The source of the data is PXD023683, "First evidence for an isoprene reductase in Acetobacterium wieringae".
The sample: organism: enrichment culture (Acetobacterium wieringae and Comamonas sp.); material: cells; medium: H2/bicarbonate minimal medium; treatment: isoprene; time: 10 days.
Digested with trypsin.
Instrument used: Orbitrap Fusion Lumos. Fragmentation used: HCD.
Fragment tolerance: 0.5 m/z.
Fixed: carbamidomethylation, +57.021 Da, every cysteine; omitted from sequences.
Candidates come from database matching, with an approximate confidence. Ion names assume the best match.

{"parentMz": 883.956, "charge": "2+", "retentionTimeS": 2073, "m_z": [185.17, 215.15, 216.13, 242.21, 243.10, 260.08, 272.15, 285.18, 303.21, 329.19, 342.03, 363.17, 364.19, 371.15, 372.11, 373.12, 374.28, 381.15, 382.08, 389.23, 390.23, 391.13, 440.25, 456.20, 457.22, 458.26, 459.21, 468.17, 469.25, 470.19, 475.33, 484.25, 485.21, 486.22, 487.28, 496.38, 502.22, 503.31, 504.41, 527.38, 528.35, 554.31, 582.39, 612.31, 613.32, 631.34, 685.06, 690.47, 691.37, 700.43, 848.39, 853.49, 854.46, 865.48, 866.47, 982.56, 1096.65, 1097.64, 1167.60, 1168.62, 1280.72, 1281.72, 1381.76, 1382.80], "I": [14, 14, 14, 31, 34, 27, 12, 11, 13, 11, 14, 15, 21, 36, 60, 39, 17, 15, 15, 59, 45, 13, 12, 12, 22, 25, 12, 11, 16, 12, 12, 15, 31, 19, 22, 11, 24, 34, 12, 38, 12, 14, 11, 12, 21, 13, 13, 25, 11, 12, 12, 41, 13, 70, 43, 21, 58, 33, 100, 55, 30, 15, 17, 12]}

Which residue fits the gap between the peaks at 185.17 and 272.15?
The distance between the peaks is 86.98, which fits the residue mass of serine (S), 87.03.

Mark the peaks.
y5 527.38 | y6 690.47 | y7 853.49 | y8 982.56 | y9 1096.65 | y10 1167.60 | y11 1280.72 | y12 1381.76 | b2 185.17 | b3 272.15 | b5 487.28 | b5-18 469.25 | b6-18 582.39 | y5 13C 528.35 | y6 13C 691.37 | y7 13C 854.46 | y9 13C 1097.64 | y10 13C 1168.62 | y11 13C 1281.72 | y12 13C 1382.80

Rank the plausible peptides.
LASNTIANEYYPALAR - confident, 99%

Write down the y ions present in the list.
y5, y6, y7, y8, y9, y10, y11 and y12.